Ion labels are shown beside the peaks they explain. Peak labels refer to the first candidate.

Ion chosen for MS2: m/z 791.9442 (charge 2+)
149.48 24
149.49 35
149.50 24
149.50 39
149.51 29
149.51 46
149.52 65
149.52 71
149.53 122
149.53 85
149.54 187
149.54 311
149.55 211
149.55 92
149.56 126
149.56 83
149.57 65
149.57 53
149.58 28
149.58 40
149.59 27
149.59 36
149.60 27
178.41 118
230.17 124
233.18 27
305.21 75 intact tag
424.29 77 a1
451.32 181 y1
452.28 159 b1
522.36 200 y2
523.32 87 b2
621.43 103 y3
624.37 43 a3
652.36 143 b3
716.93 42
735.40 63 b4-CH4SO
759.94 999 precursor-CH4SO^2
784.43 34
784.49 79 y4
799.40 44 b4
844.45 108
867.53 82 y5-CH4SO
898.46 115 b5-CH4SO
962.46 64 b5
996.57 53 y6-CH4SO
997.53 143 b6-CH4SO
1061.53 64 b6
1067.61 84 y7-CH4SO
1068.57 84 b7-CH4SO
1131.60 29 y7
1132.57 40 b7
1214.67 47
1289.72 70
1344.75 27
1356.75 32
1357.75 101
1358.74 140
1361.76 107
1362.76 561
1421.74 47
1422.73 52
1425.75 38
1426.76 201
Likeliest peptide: (tmtpro)-FAEM(ox)YVAK(tmtpro), 99%
Modified residues: a TMTpro tag on the N-terminus, oxidation on M4 and a TMTpro tag on K8 | Explained intensity: 45% | Bonds covered: 7 of 7 | Observed mass: 1581.874 Da | Cleavage: one end was not made by the enzyme | Order taken from the database: none

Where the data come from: In terms of species, the sample is from Homo sapiens. Sample conditions: strain: HCT116; material: cell lysate; extract: soluble fraction after 48-58 °C heat gradient; multiplexed treatments: water control, O-acetyl-ADP-ribose, ADP-ribose, nicotinamide, NAD, AMP (1 mM each). Enzymatic digestion was performed using trypsin. Instrument used: Orbitrap Fusion Lumos. Fragmentation used: HCD.